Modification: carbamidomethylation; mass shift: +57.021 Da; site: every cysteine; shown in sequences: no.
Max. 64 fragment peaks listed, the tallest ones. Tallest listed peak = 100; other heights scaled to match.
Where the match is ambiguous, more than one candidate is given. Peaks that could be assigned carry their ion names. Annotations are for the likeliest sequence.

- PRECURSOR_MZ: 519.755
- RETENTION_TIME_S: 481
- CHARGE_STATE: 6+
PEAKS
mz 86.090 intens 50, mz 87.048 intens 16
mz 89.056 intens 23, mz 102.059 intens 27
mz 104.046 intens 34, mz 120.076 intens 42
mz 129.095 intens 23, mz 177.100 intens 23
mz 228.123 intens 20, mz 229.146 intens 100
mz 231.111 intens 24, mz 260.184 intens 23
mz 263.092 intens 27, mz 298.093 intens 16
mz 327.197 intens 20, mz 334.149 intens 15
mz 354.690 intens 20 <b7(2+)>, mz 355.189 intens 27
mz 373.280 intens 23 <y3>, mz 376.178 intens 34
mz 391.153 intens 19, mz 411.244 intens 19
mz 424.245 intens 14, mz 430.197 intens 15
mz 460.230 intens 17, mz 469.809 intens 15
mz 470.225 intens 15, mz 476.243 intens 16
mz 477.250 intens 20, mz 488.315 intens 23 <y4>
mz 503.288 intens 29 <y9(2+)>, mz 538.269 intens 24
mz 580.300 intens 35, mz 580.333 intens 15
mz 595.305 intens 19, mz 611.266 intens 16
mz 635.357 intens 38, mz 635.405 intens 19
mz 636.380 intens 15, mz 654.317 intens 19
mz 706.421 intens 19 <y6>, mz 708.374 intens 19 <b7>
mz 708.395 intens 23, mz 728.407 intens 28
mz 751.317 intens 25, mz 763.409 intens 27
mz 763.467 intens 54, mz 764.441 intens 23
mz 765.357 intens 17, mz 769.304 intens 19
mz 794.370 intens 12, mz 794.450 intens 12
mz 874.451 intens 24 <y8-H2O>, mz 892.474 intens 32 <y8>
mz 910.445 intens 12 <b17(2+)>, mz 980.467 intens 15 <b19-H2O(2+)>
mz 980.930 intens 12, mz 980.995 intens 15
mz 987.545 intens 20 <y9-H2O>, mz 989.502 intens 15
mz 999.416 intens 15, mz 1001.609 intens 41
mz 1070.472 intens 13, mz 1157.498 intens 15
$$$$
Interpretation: KGVSAHQITTGEACHLEASMIEGAFDLLK, 0.90
Chemical formula: C134H217N37O44S2
Theoretical neutral mass: 3112.5322 Da
Bond coverage: 7 of 28
From protein: Hydrogenase/urease maturation factor HypB (hypB, O25560)
Position in protein: 93-121
Organism: Helicobacter pylori

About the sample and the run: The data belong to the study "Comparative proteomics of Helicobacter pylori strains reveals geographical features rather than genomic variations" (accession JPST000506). Experimental condition: organism: Helicobacter pylori. Protease: trypsin.